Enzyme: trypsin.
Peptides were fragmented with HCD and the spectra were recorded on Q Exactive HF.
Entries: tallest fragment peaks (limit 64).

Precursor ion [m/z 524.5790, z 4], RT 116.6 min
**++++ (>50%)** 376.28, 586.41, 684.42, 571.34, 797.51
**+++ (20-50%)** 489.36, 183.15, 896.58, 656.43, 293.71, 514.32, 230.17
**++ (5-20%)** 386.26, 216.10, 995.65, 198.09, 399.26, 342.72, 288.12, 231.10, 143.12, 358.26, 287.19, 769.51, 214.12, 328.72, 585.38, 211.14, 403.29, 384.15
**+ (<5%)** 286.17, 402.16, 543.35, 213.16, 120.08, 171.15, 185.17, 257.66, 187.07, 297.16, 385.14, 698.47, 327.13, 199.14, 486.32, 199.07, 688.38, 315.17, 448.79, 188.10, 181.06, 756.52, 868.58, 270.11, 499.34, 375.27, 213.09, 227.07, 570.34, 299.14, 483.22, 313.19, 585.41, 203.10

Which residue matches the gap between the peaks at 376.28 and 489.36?
It works out to 113.08, which fits leucine or isoleucine (L/I) (residue mass 113.08).

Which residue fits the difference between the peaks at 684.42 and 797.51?
Taking the difference yields 113.09, in agreement with leucine or isoleucine (L/I), residue mass 113.08.

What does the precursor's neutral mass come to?
Result 2094.287 Da; calc: (m/z − 1.00728) × 4.

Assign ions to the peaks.
y(1) (376.28); y(2) (489.36); y(3) (586.41); y(3)(2+) (293.71); y(5) (756.52); b(1) (287.19); b(2) (386.26); b(3) (514.32); b(4) (571.34); b(5) (684.42); b(6) (797.51); b(7) (896.58); b(8) (995.65); a(2) (358.26); a(3) (486.32); a(4) (543.35); a(5) (656.43); a(6) (769.51); a(7) (868.58); VV-CO internal (171.15); IP-CO internal (183.15); IV-CO internal (185.17); EG internal (187.07); NT-CO internal (188.10); NT-H2O internal (198.09); VV internal (199.14); TE-CO internal (203.10); IP internal (211.14); TE-H2O internal (213.09); IV internal (213.16); VN internal (214.12); NT internal (216.10); TE internal (231.10); TEG-H2O internal (270.11); TEG internal (288.12); VNT-H2O internal (297.16); VVN internal (313.19); VNT internal (315.17); NTEG internal (402.16); tag ion (230.17)

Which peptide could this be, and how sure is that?
(+229.16)-GVQGIIVVNTEGIPIK(+229.16) (near certain, 99%)

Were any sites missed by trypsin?
None present.

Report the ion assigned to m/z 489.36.
Assignment for m/z 489.36: y(2), i.e. the last 2 residues (IK), charge 1+.

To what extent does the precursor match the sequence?
Calc. m/z 524.5777, error +2.4 ppm.

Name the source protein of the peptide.
Dynein light chain roadblock-type 1 (DYNLRB1, Q9NP97), residues 16 to 31.